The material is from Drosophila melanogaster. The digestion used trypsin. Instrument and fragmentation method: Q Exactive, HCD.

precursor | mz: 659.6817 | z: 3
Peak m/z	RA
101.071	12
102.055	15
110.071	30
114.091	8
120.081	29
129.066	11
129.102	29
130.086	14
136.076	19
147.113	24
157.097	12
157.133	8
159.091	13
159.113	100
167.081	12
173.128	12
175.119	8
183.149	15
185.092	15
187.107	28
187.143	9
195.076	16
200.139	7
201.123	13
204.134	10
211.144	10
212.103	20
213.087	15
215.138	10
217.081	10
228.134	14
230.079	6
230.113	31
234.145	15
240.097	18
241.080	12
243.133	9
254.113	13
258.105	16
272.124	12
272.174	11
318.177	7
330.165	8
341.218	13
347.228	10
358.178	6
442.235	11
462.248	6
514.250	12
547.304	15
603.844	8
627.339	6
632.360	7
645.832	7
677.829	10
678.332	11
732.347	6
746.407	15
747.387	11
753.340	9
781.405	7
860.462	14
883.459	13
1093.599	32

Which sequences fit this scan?
QEPSSLELPIHNVADLSK
Reliability: confident
Other possibilities: none close

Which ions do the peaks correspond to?
y1 = 147.113, y2 = 234.145, y3 = 347.228, y6 = 632.360, y7 = 746.407, y8 = 883.459, y8²⁺ = 442.235, y10 = 1093.599, y10²⁺ = 547.304, y11²⁺ = 603.844, y16²⁺ = 860.462, b2 = 258.105, y1-H2O = 129.102, y1-NH3 = 130.086, b2-H2O = 240.097, b2-NH3 = 241.080, b7-H2O = 753.340, a1 = 101.071, a2 = 230.113, int(PSS-H2O) = 254.113, int(PSS) = 272.124, int(SLE) = 330.165, int(PIHN) = 462.248, int(PSSLE) = 514.250, imm E = 102.055, imm H = 110.071